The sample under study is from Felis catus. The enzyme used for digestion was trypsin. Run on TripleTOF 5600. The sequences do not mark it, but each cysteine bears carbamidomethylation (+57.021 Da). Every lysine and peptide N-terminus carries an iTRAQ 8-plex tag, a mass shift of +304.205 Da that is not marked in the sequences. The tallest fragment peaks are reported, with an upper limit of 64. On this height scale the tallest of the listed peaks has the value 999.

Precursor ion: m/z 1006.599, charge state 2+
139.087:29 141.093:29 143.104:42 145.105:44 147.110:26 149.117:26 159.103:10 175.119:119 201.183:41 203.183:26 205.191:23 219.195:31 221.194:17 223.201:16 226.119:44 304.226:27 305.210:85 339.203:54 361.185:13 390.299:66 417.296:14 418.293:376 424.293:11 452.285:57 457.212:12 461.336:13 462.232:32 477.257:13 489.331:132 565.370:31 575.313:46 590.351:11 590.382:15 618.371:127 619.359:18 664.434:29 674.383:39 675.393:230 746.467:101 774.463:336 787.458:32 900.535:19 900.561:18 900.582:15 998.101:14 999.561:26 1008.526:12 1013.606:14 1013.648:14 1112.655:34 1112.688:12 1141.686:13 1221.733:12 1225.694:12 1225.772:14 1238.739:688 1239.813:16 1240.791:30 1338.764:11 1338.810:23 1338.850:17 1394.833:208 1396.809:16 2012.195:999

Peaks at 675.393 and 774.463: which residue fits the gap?
It works out to 99.070, which fits valine (V) (residue mass 99.068).

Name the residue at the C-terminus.
Arginine, R.

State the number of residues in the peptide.
Residue count: 16.

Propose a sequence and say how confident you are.
IAEGVPQLLIVLTADR - confident, 99%

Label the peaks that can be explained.
2012.195 prec, 1238.739 y11, 418.293 b1, 774.463 b5, 675.393 b4, 1394.833 y13, 489.331 b2, 618.371 b3, 175.119 y1, 746.467 a5, 305.210 cleaved tag, 390.299 a1, 452.285 internal PQLL, 339.203 internal PQL, 575.313 y5, 226.119 internal PQ, 674.383 y6, 1112.655 b8, 787.458 y7, 462.232 y4, 565.370 internal PQLLI, 664.434 internal PQLLIV, 999.561 b7, 1338.810 b10, 900.561 y8, 590.382 a3, 1013.648 y9, 998.101 prec-NH3^2+, 361.185 y3, 461.336 a2, 1141.686 y10, 1221.733 y11-NH3

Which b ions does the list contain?
b1, b2, b3, b4, b5, b7, b8 and b10.